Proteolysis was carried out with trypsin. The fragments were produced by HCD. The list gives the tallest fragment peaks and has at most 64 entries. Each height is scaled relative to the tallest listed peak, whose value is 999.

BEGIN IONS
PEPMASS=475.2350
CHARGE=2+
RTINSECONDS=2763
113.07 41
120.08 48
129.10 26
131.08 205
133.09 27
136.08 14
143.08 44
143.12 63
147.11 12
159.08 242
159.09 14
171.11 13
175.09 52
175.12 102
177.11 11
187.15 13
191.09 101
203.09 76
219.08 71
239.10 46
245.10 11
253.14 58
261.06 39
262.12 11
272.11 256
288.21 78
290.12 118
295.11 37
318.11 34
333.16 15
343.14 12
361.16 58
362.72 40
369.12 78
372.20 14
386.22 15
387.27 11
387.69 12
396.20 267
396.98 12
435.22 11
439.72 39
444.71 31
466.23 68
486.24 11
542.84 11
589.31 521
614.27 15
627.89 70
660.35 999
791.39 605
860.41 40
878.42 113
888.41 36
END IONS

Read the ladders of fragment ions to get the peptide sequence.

The precursor sits at m/z 475.2350 with charge 2+, so the neutral mass is 948.455 Da.

The y-ion series, read from the C-terminus, with a start of 19.018 (water plus a proton):
y1 175.12: +156.10 = R
y2 288.21: +113.09 = L/I
y4 589.31: +301.10 = possibly D + W
y5 660.35: +71.04 = A
y6 791.39: +131.04 = M
y7 878.42: +87.03 = S
Beyond the last y ion, up to the whole peptide (MH+): 71.04 = A

b-ion series, N-terminus onward, starting at 1.007 (a proton):
b2 159.08: +158.07 = possibly A + S, or G + T
b3 290.12: +131.04 = M
b4 361.16: +71.04 = A

Combined: ASMA[gap 301.10]LR. These steps give only the mass of each gap. Leu and Ile weigh the same, so both are written L.

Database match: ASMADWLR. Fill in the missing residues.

Gap 301.10 -> DW (301.106)
Total: 948.449 Da calculated, 948.455 Da from the precursor.

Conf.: 99%
Annotated peaks: 131.08 a2+, 159.08 b2+, 159.09 W immonium, 175.09 internal-MA-CO, 175.12 y1+, 191.09 internal-SM-CO, 203.09 internal-MA, 219.08 internal-SM, 262.12 a3+, 272.11 b3-H2O+, 288.21 y2+, 290.12 b3+, 318.11 internal-MAD, 333.16 a4+, 343.14 b4-H2O+, 361.16 b4+, 387.69 y6-NH3++, 396.20 y6++, 439.72 y7++, 466.23 p-H2O++, 486.24 internal-ADWL, 589.31 y4+, 660.35 y5+, 791.39 y6+, 860.41 y7-H2O+, 878.42 y7+